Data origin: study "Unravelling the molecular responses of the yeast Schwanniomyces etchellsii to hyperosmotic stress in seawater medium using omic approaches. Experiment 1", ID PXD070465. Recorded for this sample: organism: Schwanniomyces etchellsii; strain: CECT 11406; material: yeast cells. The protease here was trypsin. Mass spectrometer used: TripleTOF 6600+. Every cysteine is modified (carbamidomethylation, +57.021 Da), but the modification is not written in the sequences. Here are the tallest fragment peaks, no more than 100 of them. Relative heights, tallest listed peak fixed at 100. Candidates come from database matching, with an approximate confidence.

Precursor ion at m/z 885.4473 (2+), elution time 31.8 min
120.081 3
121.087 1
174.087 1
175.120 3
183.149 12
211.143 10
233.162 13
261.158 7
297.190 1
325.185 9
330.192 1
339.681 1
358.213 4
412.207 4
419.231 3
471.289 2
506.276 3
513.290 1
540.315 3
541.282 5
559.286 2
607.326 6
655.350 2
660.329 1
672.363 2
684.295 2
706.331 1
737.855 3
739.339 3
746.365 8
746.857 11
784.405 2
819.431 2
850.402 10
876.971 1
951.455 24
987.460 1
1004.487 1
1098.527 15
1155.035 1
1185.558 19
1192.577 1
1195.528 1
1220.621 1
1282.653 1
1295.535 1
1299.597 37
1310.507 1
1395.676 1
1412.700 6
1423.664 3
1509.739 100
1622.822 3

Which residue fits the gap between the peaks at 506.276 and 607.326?
The distance between the peaks is 101.050, which fits the residue mass of threonine (T), 101.048.

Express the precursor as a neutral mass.
The m/z less the proton mass (1.00728), all multiplied by 2, is 1768.880 Da.

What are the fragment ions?
175.120	y1
506.276	y4
607.326	y5
850.402	y7
951.455	y8
1098.527	y9
1185.558	y10
1299.597	y11
1412.700	y12
1509.739	y13
1622.822	y14
261.158	b2
358.213	b3
471.289	b4
672.363	b6
819.431	b7
1395.676	y12-NH3
746.365	y13-H2O++
746.857	y13-NH3++
655.350	b6-NH3
233.162	a2
183.149	internal-LP-CO
211.143	internal-LP
325.185	internal-PLN
559.286	internal-PLNSF
120.081	imm. F

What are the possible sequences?
FLPLNSFTNETSMLR (secure)

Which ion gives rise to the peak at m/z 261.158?
You are looking at b2 at m/z 261.158, which corresponds to the first 2 residues (FL), charge 1+.

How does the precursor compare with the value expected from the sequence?
The calculated m/z comes out at 885.4482, for an error of -1.0 ppm.

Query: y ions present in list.
y1, y4, y5, y7, y8, y9, y10, y11, y12, y13 and y14.